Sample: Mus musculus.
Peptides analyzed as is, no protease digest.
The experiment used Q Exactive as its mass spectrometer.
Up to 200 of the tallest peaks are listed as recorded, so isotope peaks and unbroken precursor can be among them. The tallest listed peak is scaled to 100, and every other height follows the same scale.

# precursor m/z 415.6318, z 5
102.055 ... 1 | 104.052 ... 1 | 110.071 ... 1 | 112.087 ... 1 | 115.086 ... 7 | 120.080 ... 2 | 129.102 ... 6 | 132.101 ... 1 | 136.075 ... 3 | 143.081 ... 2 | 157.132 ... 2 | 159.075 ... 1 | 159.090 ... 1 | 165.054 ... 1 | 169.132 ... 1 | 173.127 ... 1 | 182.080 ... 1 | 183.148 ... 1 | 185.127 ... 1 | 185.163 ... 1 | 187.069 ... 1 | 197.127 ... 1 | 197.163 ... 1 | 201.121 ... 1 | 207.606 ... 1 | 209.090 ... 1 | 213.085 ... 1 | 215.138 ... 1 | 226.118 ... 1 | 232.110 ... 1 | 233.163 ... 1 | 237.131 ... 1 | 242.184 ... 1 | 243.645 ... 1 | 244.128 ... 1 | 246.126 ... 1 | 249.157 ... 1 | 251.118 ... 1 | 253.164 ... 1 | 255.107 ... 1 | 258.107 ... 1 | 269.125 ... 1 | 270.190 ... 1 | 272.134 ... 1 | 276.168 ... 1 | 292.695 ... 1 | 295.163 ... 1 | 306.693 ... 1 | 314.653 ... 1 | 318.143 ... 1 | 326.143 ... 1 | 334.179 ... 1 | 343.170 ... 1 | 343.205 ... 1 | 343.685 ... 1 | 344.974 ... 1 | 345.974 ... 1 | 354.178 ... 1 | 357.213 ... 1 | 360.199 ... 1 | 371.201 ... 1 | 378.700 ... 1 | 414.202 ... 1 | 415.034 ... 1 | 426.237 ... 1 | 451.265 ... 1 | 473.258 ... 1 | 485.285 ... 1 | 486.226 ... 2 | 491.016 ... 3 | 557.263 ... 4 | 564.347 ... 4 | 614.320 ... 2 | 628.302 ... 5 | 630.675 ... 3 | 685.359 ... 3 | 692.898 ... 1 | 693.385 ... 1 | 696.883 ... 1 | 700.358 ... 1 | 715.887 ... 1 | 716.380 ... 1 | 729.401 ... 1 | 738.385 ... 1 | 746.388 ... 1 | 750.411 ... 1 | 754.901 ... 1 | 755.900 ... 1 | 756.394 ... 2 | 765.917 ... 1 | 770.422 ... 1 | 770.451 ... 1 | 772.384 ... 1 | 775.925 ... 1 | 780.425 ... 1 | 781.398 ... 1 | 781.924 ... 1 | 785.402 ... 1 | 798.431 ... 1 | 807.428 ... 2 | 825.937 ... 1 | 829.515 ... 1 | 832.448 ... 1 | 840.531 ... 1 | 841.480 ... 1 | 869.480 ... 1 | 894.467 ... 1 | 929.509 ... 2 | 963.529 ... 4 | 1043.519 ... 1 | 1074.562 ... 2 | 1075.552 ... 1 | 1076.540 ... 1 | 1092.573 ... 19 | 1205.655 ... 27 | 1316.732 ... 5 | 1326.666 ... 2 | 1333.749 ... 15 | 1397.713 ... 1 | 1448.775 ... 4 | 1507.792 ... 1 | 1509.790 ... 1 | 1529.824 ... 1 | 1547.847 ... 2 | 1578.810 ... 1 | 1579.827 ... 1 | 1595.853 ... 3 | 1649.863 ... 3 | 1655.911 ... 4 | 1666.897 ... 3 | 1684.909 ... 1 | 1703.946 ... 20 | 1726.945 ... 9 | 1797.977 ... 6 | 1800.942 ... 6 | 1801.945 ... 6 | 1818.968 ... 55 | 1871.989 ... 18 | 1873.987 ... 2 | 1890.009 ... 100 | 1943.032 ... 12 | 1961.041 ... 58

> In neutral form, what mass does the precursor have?
The m/z less the proton mass (1.00728), all multiplied by 5, is 2073.123 Da.

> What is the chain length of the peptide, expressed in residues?
It contains 18 residues.

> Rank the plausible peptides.
IAADRVDKIERGGELRIY, 90%

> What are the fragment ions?
1890.009 y16, 1961.041 y17, 1818.968 y15, 1205.655 y10, 1703.946 y14, 1092.573 y9, 1871.989 y16-18, 1333.749 y11, 1943.032 y17-18, 115.086 AA-28 internal, 1316.732 y11-17, 963.529 y8, 1448.775 y12, 564.347 y4, 136.075 Imm-Y, 630.675 y16^3+, 157.132 a2, 143.081 AA internal, 1074.562 y9-18, 807.428 y7, 1547.847 y13, 486.226 DRVD internal, 182.080 y1, 869.480 b8, 185.127 b2, 451.265 y3, 371.201 DRV internal, 841.480 a8, 343.170 ADR internal, 426.237 b8-18^2+, 295.163 y2, 716.380 y12-17^2+, 102.055 Imm-E, 112.087 Imm-R-17, 244.128 DK internal, 159.075 AD-28 internal, 1529.824 y13-18, 693.385 y5, 715.887 y12-18^2+, 187.069 AD internal, 750.411 y6, 270.190 LR internal, 242.184 KI internal, 272.134 DR internal, 1075.552 y9-17, 357.213 DKI internal, 258.107 AAD internal, 765.917 y13-17^2+

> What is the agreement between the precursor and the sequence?
The theoretical value, m/z 415.6339, yields a relative error of -5.0 ppm.

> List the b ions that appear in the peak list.
b2 and b8.

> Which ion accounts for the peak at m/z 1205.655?
For m/z 1205.655, the assignment is y10: the last 10 residues (IERGGELRIY), charge 1+.